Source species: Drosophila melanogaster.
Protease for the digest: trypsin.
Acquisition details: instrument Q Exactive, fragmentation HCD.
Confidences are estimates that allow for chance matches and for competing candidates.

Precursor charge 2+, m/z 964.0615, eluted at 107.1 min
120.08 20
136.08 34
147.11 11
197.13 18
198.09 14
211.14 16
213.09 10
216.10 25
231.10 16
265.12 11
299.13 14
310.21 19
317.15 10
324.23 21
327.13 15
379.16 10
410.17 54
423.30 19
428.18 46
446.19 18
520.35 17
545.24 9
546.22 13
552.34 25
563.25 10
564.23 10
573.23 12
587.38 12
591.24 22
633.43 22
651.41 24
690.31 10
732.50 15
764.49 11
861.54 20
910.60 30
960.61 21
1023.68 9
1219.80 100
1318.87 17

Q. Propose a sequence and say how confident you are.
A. ETNTYVPVLPLIVEVLK (99%)

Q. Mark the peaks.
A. [(136.08, "imm. Y"), (147.11, "y(1)"), (197.13, "internal VP"), (198.09, "internal TN-H2O"), (211.14, "internal LP"), (213.09, "b(2)-H2O"), (216.10, "internal TN"), (231.10, "b(2)"), (265.12, "internal TY"), (310.21, "internal PVL"), (317.15, "a(3)"), (324.23, "internal LPL"), (327.13, "b(3)-H2O"), (379.16, "internal NTY"), (423.30, "internal VLPL"), (428.18, "b(4)-H2O"), (446.19, "b(4)"), (520.35, "internal PVLPL"), (552.34, "internal PLIVE"), (587.38, "y(5)"), (591.24, "b(5)-H2O"), (633.43, "internal PVLPLI"), (651.41, "internal PLIVEV"), (690.31, "b(6)-H2O"), (910.60, "y(8)"), (1023.68, "y(9)"), (1219.80, "y(11)"), (1318.87, "y(12)")]

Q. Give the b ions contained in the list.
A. b2 and b4.

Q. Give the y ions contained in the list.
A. y1, y5, y8, y9, y11 and y12.